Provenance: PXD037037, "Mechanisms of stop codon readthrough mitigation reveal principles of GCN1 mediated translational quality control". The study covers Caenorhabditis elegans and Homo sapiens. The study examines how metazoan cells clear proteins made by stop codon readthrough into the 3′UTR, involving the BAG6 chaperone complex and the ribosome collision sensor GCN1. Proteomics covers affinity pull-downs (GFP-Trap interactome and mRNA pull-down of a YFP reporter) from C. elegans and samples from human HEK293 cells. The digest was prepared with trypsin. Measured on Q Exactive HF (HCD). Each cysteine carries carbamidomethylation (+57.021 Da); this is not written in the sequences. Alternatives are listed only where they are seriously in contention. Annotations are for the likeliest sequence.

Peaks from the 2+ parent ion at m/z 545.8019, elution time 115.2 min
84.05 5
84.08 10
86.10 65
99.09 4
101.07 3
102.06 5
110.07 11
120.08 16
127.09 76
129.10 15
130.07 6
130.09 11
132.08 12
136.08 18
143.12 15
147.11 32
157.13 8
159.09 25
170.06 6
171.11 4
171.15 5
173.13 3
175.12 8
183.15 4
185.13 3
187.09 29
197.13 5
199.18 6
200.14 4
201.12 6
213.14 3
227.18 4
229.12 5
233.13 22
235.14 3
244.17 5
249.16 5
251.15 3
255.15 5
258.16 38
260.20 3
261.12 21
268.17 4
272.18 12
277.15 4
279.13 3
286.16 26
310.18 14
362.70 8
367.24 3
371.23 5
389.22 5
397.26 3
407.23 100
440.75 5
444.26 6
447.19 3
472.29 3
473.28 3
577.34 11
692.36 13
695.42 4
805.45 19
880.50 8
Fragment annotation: 147.11 -> y(1); 310.18 -> y(2); 407.23 -> y(3); 577.34 -> y(5); 692.36 -> y(6); 805.45 -> y(7); 286.16 -> b(2); 129.10 -> y(1)-H2O; 130.09 -> y(1)-NH3; 389.22 -> y(3)-H2O; 258.16 -> a(2); 143.12 -> GI-CO internal; 171.11 -> GI internal; 201.12 -> ID-CO internal; 229.12 -> ID internal; 233.13 -> PY-CO internal; 261.12 -> PY internal; 268.17 -> GIP internal; 84.08 -> immonium K-NH3; 86.10 -> immonium L/I; 136.08 -> immonium Y; 159.09 -> immonium W
What it could be:
1. VWIDGIPYK (99%)
PTMs: none
Chemical formula: C54H79N11O13
Theoretical neutral mass: 1089.5859 Da
Share of listed intensity explained: 60%
Bond coverage: 6 of 8
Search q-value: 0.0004
Source protein: Up-regulated in Daf-2 domain-containing protein (pud-4, M1ZJ62)
Position in protein: 99-107
Species: Caenorhabditis elegans
Precursor neutral mass: 1089.589 Da
Order not fixed by the main ion series: V1-W2, G5-I6